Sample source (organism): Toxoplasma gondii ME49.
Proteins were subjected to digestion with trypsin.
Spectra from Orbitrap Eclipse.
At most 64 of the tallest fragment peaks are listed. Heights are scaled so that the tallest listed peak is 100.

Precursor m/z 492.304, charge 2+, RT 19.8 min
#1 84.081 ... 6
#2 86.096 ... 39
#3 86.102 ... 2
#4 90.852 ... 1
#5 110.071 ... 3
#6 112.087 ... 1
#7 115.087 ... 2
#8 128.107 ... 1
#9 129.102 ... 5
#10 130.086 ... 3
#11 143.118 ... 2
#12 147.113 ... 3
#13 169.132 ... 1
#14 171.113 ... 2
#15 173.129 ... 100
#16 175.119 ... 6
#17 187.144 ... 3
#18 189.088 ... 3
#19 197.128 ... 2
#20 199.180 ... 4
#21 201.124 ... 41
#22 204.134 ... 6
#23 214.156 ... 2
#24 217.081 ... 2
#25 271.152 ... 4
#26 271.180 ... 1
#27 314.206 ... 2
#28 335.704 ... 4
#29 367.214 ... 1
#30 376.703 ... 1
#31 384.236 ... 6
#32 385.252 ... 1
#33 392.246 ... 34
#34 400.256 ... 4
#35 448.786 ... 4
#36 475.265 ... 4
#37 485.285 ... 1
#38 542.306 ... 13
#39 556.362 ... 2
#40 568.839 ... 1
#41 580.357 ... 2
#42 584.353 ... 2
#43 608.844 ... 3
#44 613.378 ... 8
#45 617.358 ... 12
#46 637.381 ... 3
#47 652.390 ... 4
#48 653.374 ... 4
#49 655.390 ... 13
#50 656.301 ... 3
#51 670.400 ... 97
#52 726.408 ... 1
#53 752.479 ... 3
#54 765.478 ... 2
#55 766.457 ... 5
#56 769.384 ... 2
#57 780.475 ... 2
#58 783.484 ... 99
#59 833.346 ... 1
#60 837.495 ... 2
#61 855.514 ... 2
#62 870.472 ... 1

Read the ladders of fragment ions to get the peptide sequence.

Precursor at m/z 492.304 and 2+, hence neutral mass 982.593 Da.

In the y series, reading runs from the C-terminus and begins at water plus a proton (19.018):
y1 147.113: +128.095 = K
y2 204.134: +57.021 = G
y4 400.256: +196.122 = a gap that may be P + V (this step gives no order)
y5 556.362: +156.106 = R
y6 613.378: +57.016 = G
y7 670.400: +57.022 = G
y8 783.484: +113.084 = L/I
Remaining mass between the last y ion and MH+: 200.12 = a gap that may be L/I + S, or T + V (this step gives no order)

b series, read from the N-terminus, starting from a proton (1.007):
b2 201.124: +200.117 = a gap that may be L/I + S, or T + V (this step gives no order)
b3 314.206: +113.082 = L/I
b(n) 584.353: +270.147 = a gap that may be N + R (this step gives no order)
b(n) 780.475: +196.122 = a gap that may be P + V (this step gives no order)
b(n) 837.495: +57.020 = G
Step from the last b ion to MH+ less water: 128.10 = K

These singly charged ions give only part of the sequence: [200.117 Da]LGGR[196.122 Da]GK. L = Leu or Ile.

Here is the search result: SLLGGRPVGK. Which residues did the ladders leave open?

- SL: calculated 200.116, observed 200.117
- PV: calculated 196.121, observed 196.122
Calculated mass 982.592 Da; observed 982.593 Da.

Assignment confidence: 99%
Explained peaks:
84.081	K-NH3 immonium
86.096	L/I immonium
112.087	R-NH3 immonium
129.102	y1-H2O
130.086	y1-NH3
143.118	int(LG-CO)
147.113	y1
169.132	int(PV-CO)
171.113	int(LG)
173.129	a2
197.128	int(PV)
201.124	b2
204.134	y2
271.152	int(GGR)
314.206	b3
335.704	y7^2+
384.236	int(LGGR)
392.246	y8^2+
400.256	y4
448.786	y9^2+
556.362	y5
584.353	b6
613.378	y6
653.374	y7-NH3
670.400	y7
752.479	a8
766.457	y8-NH3
780.475	b8
783.484	y8
837.495	b9